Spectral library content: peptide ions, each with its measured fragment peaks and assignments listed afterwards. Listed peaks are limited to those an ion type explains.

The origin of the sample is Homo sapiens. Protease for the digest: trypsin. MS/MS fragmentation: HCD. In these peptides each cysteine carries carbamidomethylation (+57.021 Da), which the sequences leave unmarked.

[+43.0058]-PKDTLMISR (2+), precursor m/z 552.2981
104.053	3	imm. M
158.092	1	y1-NH3+
175.119	9	y1+
201.123	4	internal IS
215.139	5	internal TL
241.166	3	a2+
245.124	3	y2-NH3+
252.134	11	b2-NH3+
262.152	10	y2+
269.161	15	b2+
367.161	10	b3-NH3+
375.235	11	y3+
384.189	5	b3+
461.207	2	internal DTLM
468.209	3	b4-NH3+
482.269	10	y8++
506.277	22	y4+
543.291	2	precursor-H2O++
543.785	34	precursor-NH3++
598.319	3	b5+
619.360	15	y5+
720.410	26	y6+
817.424	4	y7-H2O+
835.435	100	y7+
963.531	16	y8+
Match probability: 99%

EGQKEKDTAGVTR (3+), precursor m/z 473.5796
101.071	5	imm. Q
102.055	7	a1+
175.119	8	y1+
186.087	6	internal GQ
276.166	13	y2+
297.120	6	b3-H2O+
375.234	9	y3+
399.192	20	b7-H2O++
408.195	6	b7++
432.257	81	y4+
449.721	6	b8-H2O++
467.577	100	precursor-H2O+++
488.749	5	y9++
503.292	53	y5+
552.808	9	y10++
554.254	8	b5-H2O+
604.342	25	y6+
719.370	14	y7+
Match probability: 99%